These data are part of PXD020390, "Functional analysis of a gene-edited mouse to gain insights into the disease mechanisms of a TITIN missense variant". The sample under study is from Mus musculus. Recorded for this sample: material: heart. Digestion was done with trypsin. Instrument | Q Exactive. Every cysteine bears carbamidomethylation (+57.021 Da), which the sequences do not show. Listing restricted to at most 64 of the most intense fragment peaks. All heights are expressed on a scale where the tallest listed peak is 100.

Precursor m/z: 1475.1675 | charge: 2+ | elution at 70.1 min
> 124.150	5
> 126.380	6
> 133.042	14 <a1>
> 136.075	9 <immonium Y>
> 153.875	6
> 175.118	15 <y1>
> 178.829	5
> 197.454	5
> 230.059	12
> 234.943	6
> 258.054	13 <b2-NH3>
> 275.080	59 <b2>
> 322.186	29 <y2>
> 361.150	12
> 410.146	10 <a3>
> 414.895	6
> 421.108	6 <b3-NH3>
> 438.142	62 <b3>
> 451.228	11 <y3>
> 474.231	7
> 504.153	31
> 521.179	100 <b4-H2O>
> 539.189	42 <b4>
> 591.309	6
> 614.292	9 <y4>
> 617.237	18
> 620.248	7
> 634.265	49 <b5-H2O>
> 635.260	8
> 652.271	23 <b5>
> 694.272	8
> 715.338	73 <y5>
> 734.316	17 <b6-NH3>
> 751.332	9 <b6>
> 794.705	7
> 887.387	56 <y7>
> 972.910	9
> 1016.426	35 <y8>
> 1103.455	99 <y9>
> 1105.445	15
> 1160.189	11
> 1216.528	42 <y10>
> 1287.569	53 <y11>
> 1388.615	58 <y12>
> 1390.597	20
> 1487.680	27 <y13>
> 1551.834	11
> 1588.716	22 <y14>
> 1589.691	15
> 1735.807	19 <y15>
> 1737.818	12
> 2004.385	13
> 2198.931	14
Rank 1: CNYTIVSDNFFTVTALSEGDTYEFR
Confidence: 0.99
Mods: only the fixed ones
Molecular formula: C131H189N31O45S
Precursor mass error: +1.0 ppm
From protein: Titin (Ttn, A2ASS6)
Taxon: Mus musculus
Measured neutral mass: 2948.320 Da
Stretches of unproven order: C1-N2, S7-F10, G19-D20